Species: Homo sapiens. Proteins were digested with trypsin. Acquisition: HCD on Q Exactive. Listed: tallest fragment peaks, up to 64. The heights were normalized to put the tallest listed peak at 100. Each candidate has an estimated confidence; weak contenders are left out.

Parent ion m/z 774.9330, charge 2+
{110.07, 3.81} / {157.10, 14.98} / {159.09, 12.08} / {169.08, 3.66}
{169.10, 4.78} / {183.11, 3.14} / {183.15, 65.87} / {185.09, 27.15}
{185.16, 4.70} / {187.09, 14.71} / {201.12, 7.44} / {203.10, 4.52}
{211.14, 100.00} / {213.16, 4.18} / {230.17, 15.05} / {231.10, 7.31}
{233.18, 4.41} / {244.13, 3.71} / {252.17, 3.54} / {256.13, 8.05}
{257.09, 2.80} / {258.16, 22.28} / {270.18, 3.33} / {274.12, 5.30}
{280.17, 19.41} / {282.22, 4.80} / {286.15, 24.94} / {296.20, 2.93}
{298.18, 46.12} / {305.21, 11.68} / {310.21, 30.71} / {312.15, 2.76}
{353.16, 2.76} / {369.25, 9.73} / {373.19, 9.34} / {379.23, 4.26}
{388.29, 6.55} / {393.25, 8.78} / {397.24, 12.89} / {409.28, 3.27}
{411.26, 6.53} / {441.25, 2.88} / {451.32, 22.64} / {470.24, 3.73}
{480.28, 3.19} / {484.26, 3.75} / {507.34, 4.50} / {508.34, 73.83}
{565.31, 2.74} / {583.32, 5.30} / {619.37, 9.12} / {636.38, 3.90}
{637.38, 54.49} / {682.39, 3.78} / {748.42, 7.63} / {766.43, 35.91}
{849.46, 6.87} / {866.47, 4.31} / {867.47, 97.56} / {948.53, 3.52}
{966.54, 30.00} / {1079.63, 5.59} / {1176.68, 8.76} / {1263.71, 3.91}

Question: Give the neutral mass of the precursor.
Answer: Result 1547.851 Da; calc: (m/z − 1.00728) × 2.

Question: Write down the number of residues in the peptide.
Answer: 11 amino acid residues.

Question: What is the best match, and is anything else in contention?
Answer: VWSPLVTEEGK[+304.2071] 99%

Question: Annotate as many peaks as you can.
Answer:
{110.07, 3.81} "n/a" / {157.10, 14.98} "int. SP-CO" / {159.09, 12.08} "immonium W" / {169.08, 3.66} "n/a"
{169.10, 4.78} "n/a" / {183.11, 3.14} "int. VT-H2O" / {183.15, 65.87} "int. PL-CO" / {185.09, 27.15} "int. SP"
{185.16, 4.70} "int. LV-CO" / {187.09, 14.71} "n/a" / {201.12, 7.44} "int. VT" / {203.10, 4.52} "int. TE-CO"
{211.14, 100.00} "int. PL" / {213.16, 4.18} "int. LV" / {230.17, 15.05} "n/a" / {231.10, 7.31} "int. TE"
{233.18, 4.41} "n/a" / {244.13, 3.71} "n/a" / {252.17, 3.54} "n/a" / {256.13, 8.05} "n/a"
{257.09, 2.80} "n/a" / {258.16, 22.28} "a2" / {270.18, 3.33} "n/a" / {274.12, 5.30} "int. WS"
{280.17, 19.41} "int. SPL-H2O" / {282.22, 4.80} "n/a" / {286.15, 24.94} "b2" / {296.20, 2.93} "n/a"
{298.18, 46.12} "int. SPL" / {305.21, 11.68} "cleaved tag" / {310.21, 30.71} "int. PLV" / {312.15, 2.76} "n/a"
{353.16, 2.76} "n/a" / {369.25, 9.73} "n/a" / {373.19, 9.34} "b3" / {379.23, 4.26} "n/a"
{388.29, 6.55} "n/a" / {393.25, 8.78} "n/a" / {397.24, 12.89} "int. SPLV" / {409.28, 3.27} "n/a"
{411.26, 6.53} "int. PLVT" / {441.25, 2.88} "n/a" / {451.32, 22.64} "y1" / {470.24, 3.73} "b4"
{480.28, 3.19} "n/a" / {484.26, 3.75} "int. WSPL" / {507.34, 4.50} "n/a" / {508.34, 73.83} "y2"
{565.31, 2.74} "b5-H2O" / {583.32, 5.30} "b5" / {619.37, 9.12} "y3-H2O" / {636.38, 3.90} "n/a"
{637.38, 54.49} "y3" / {682.39, 3.78} "b6" / {748.42, 7.63} "y4-H2O" / {766.43, 35.91} "y4"
{849.46, 6.87} "y5-H2O" / {866.47, 4.31} "n/a" / {867.47, 97.56} "y5" / {948.53, 3.52} "y6-H2O"
{966.54, 30.00} "y6" / {1079.63, 5.59} "y7" / {1176.68, 8.76} "y8" / {1263.71, 3.91} "y9"

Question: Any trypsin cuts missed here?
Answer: No.

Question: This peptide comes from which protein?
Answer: PDZ and LIM domain protein 1 (PDLIM1, O00151), residues 88 to 98.